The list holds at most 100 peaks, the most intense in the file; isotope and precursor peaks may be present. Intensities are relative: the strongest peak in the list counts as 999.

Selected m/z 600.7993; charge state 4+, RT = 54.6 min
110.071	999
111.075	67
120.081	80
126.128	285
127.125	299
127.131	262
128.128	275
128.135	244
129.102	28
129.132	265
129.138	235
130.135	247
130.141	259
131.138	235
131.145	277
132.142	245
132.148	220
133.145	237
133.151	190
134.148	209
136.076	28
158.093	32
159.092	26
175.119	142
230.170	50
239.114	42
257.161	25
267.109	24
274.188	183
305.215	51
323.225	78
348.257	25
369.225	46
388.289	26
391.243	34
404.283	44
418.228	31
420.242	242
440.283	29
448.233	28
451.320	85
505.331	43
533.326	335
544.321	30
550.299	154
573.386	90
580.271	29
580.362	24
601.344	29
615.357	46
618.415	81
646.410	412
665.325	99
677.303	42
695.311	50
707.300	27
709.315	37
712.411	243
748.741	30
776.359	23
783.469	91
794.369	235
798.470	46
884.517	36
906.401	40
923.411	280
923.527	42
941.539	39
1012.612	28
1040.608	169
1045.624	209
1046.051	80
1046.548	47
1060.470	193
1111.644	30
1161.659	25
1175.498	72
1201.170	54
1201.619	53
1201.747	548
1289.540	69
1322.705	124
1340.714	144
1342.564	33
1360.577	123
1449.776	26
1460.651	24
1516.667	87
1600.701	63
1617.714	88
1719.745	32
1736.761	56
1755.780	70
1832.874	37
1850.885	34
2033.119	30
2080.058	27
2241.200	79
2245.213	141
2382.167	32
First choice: (tmtpro)-DLIHTGVANDHEEDFEVR
Confidence in the match: 99%
Theoretical neutral mass: 2399.1678 Da
Precursor mass error: +0.1 ppm
Matched intensity: 76%
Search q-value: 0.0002
Order taken from the database: F15-E16
Peak assignments: H immonium = 110.071, H immonium isotope = 111.075, F immonium = 120.081, reporter = 126.128, reporter = 127.125, reporter = 127.131, reporter = 128.128, reporter = 128.135, reporter = 129.132, reporter = 129.138, reporter = 130.135, reporter = 130.141, reporter = 131.138, reporter = 131.145, reporter = 132.142, reporter = 132.148, reporter = 133.145, reporter = 133.151, reporter = 134.148, y(1)-NH3 = 158.093, y(1) = 175.119, int HT = 239.114, y(2)-NH3 = 257.161, int HE = 267.109, y(2) = 274.188, intact tag = 305.215, b(1) = 420.242, a(2) = 505.331, b(2) = 533.326, y(4) = 550.299, a(3) = 618.415, b(3) = 646.410, y(5) = 665.325, y(6)-H2O = 776.359, b(4) = 783.469, y(6) = 794.369, b(5) = 884.517, y(7) = 923.411, b(6)-H2O = 923.527, b(6) = 941.539, a(7) = 1012.612, b(7) = 1040.608, y(8) = 1060.470, b(8) = 1111.644, y(9) = 1175.498, y(10) = 1289.540, b(10)-H2O = 1322.705, b(10) = 1340.714, y(11)-H2O = 1342.564, y(11) = 1360.577, y(13) = 1516.667, y(14)-NH3 = 1600.701, y(14) = 1617.714, y(15)-H2O = 1736.761, b(14)-H2O = 1832.874, b(14) = 1850.885

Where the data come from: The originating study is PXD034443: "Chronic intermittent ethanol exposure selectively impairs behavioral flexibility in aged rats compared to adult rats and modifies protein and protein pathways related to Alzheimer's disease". Source organism: Rattus norvegicus. Sample details: material: hippocampus; time: young adult (8 weeks old at start); tmt mix: ethanol gavage and water gavage rats; fraction: 11. The enzyme used for digestion was trypsin. Mass spectrometer used: Q Exactive HF.